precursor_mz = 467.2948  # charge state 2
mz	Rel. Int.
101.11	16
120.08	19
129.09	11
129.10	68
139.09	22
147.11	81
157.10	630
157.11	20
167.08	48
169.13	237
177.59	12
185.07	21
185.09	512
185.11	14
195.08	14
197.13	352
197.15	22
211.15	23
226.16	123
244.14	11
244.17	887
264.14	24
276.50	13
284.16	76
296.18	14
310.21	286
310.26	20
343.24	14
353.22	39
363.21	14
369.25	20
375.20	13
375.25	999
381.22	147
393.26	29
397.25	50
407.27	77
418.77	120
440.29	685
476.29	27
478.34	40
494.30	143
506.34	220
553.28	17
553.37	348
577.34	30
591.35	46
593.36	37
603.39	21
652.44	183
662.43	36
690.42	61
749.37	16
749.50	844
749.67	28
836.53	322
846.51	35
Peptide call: PSPVIPVPK (99%)
Elemental formula: C45H76N10O11 | Calculated mass: 932.5695 Da | Error: +5.9 ppm | Matched intensity: 94% | Source protein: Arginine biosynthesis bifunctional protein ArgJ (argJ, A0A4P6HY75) | Position in protein: 2-10 | Order taken from the database: none
Fragment annotation:
| m/z | ion |
|---|---|
| 101.11 | K immonium |
| 129.10 | y1-18 |
| 147.11 | y1 |
| 157.10 | a2 |
| 167.08 | b2-18 |
| 169.13 | int PV-28 |
| 185.09 | b2 |
| 197.13 | int PV |
| 211.15 | int IP |
| 226.16 | y2-18 |
| 244.17 | y2 |
| 264.14 | b3-18 |
| 284.16 | int SPV |
| 310.21 | int PVI |
| 353.22 | a4 |
| 363.21 | b4-18 |
| 375.25 | y7^2+ |
| 381.22 | b4 |
| 397.25 | int SPVI |
| 407.27 | int PVIP |
| 418.77 | y8^2+ |
| 440.29 | y4 |
| 476.29 | b5-18 |
| 494.30 | b5 |
| 506.34 | int PVIPV |
| 553.37 | y5 |
| 591.35 | b6 |
| 603.39 | int PVIPVP |
| 652.44 | y6 |
| 662.43 | a7 |
| 690.42 | b7 |
| 749.50 | y7 |
| 836.53 | y8 |

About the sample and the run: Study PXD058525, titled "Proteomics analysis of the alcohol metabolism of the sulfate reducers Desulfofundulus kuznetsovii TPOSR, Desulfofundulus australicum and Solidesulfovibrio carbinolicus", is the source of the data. Recorded for this sample: material: cells; genotype: wild type; treatment: electron donor: ethanol; dose: 20 mM; medium: sulfate basal medium with cobalt and vitamin B12; time: mid-exponential phase. The proteins had been digested by trypsin. The peptide ions were fragmented by HCD; the mass spectrometer was Orbitrap Exploris 480.